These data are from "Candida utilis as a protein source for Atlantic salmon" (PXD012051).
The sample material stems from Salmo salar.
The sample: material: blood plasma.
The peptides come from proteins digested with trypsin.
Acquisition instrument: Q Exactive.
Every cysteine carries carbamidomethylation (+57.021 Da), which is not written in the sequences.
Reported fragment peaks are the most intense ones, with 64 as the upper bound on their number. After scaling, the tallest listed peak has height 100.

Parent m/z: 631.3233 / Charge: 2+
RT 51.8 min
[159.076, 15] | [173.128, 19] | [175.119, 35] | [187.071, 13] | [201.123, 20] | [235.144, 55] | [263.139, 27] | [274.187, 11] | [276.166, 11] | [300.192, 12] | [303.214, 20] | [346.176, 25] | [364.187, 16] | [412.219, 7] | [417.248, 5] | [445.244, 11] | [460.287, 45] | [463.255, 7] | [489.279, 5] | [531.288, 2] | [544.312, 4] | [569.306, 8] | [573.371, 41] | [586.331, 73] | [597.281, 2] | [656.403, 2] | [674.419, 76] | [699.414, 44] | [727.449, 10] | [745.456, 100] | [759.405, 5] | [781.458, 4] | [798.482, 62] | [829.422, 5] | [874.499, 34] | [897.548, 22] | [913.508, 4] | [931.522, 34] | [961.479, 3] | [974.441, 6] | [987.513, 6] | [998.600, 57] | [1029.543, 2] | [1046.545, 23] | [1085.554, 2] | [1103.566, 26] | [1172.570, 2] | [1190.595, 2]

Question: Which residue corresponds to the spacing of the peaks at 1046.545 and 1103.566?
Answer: Difference 57.021, in line with glycine (G) (residue mass 57.021).

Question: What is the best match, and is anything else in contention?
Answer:
1) ASGN(deam)GEATLSVVR, 99%

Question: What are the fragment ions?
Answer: [(745.46, "y7"), (674.42, "y6"), (460.29, "y4"), (573.37, "y5"), (175.12, "y1"), (931.52, "y9"), (874.50, "y8"), (1103.57, "y11"), (1046.55, "y10"), (201.12, "int(LS)"), (173.13, "int(LS-CO)"), (159.08, "b2"), (187.07, "int(GE)"), (300.19, "int(LSV)"), (274.19, "y2"), (727.45, "y7-H2O"), (913.51, "y9-H2O"), (656.40, "y6-H2O"), (1085.55, "y11-H2O"), (1190.60, "y12")]